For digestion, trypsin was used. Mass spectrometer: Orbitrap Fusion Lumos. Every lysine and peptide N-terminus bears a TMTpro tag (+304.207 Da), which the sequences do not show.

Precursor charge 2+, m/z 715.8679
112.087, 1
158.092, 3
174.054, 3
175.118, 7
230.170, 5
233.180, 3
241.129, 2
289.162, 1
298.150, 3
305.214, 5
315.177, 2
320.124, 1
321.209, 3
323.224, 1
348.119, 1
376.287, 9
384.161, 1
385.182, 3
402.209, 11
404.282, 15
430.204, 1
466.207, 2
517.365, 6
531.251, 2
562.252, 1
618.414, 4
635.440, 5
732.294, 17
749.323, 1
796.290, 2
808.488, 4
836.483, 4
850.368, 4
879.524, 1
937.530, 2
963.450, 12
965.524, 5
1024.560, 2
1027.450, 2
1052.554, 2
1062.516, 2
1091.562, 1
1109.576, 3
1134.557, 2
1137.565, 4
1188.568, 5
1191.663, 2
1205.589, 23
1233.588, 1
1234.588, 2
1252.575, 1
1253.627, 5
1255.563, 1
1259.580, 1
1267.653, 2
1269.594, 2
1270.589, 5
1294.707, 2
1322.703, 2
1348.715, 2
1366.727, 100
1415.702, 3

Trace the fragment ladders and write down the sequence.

Given a precursor m/z of 715.8679 and a charge of 2+, the neutral mass equals 1429.721 Da.

In the y series, reading runs from the C-terminus and begins at water plus a proton (19.018):
y1 175.118: +156.100 = R
y? 466.207: +291.089 = a gap (residues unknown)
y? 1027.450: +561.243 = a gap (residues unknown)
Remainder from the last y ion to MH+: 403.28 = V with the terminal +304.21

b ladder as read from the N-terminus, with a proton (1.007) as the base:
b1 404.282: +403.275 = V with the terminal +304.21
b2 517.365: +113.083 = L/I
b3 618.414: +101.049 = T
b? 836.483: +218.069 = a gap that could be A + M(+15.99), or M + S
b? 965.524: +129.041 = E
b? 1052.554: +87.030 = S
b? 1109.576: +57.022 = G
Step from the final b ion to the whole peptide (MH+ - H2O): 303.14 = a gap that could be M(+15.99) + R

Given the precursor mass, the b ion at 1109.576 and the y ion at 175.118 break bonds that are 147.04 apart: M(+15.99)

What the steps support is VLT{218.069}ESGM[Oxidation]R; they leave the rest open. Each L may be isoleucine.

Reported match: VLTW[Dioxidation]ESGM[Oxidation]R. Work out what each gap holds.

The gap of 218.069 is W[Dioxidation], calculated 218.069.
Calculated mass 1429.720 Da; observed 1429.721 Da.

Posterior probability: 0.90
Labelled peaks: 175.118: y1, 466.207: y4, 1027.450: y8, 404.282: b1, 517.365: b2, 618.414: b3, 836.483: b4, 965.524: b5, 1052.554: b6, 1109.576: b7, 158.092: y1-NH3, 315.177: y3-CH4SO, 402.209: y4-CH4SO, 531.251: y5-CH4SO, 749.323: y6-CH4SO, 796.290: y6-NH3, 850.368: y7-CH4SO, 963.450: y8-CH4SO, 1091.562: b7-H2O, 376.287: a1, 808.488: a4, 937.530: a5, 1024.560: a6, 112.087: R-NH3 immonium, 305.214: cleaved tag